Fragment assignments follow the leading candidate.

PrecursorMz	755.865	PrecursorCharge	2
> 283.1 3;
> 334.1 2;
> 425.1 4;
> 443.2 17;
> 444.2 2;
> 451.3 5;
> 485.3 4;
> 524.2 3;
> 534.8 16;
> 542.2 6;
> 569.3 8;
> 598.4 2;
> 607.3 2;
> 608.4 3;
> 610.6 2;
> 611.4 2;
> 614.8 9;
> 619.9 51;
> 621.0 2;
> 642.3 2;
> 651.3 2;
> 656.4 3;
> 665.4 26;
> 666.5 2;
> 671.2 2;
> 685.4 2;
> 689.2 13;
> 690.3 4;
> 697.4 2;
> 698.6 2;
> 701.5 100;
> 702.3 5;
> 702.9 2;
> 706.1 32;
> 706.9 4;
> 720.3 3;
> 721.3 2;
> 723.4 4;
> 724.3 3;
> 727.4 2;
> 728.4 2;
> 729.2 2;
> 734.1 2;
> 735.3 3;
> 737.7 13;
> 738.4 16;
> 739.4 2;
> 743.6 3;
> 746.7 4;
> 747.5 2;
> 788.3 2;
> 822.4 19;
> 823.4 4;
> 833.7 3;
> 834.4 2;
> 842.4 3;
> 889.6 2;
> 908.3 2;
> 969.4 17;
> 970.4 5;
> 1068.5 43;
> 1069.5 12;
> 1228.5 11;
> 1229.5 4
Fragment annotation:
1068.5 → b7+
822.4 → b5+
969.4 → b6+
443.2 → y3+
689.2 → y5+
1069.5 → b7+ isotope
1228.5 → b8+
542.2 → y4+
970.4 → b6+ isotope
823.4 → b5+ isotope
690.3 → y5+ isotope
1229.5 → b8+ isotope
723.4 → b4+
425.1 → y3-H2O+
283.1 → y2+
608.4 → b3+
524.2 → y4-H2O+
444.2 → y3+ isotope
Potential peptides:
- (tmtpro)-TAMDVFVC(cam)TY 99%
Elemental formula: C61[13C]7H104N12[15N]2O20S2
Share of listed intensity explained: 33%
Organism: Homo sapiens
Specificity: one end was not made by the enzyme
Residues whose order the peaks leave open: T1-M3, T9-Y10

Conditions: The biological source of the sample is Homo sapiens. Proteolytic enzyme: trypsin. Fragment spectra were generated by CID and measured on Orbitrap Eclipse. Expect fragment mass errors of up to 0.5 m/z.